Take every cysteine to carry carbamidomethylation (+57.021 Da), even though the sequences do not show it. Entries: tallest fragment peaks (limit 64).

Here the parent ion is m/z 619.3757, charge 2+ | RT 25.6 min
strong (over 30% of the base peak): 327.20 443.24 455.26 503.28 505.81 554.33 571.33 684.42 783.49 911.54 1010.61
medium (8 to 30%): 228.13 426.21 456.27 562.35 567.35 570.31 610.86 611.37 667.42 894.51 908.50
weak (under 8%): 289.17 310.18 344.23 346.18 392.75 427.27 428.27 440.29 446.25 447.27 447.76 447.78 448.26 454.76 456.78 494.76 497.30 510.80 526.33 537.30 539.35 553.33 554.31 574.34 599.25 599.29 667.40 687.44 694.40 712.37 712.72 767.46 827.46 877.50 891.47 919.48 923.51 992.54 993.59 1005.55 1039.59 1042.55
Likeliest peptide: NIVQVIKPGNR [0.99]
Modified residues: none
Chemical formula: C54H96N18O15
Error: +5.3 ppm
Share of listed intensity explained: 79%
Backbone bonds with an ion: 8 of 10
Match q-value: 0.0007
Termini: one end was not made by the enzyme
Peak annotations:
- b2, 228.13
- b3-17, 310.18
- b3, 327.20
- y3, 346.18
- y4-17, 426.21
- y4, 443.24
- y8-17^2, 447.76
- b4, 455.26
- y8^2, 456.27
- y9-17^2, 497.30
- y9^2, 505.81
- a5, 526.33
- b5-17, 537.30
- y5-17, 554.31
- b5, 554.33
- y10^2, 562.35
- y5, 571.33
- precursor-17^2, 610.86
- precursor-17^2 iso1, 611.37
- y6-17, 667.40
- b6, 667.42
- y6, 684.42
- y7, 783.49
- y8-17, 894.51
- y8, 911.54
- y9-17, 993.59
- y9, 1010.61

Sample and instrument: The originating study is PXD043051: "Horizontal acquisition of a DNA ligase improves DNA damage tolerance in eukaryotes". Derived from Adineta vaga. Experimental condition: material: whole animal soluble protein extract. Protein cleavage by trypsin. Spectra were acquired on timsTOF Pro.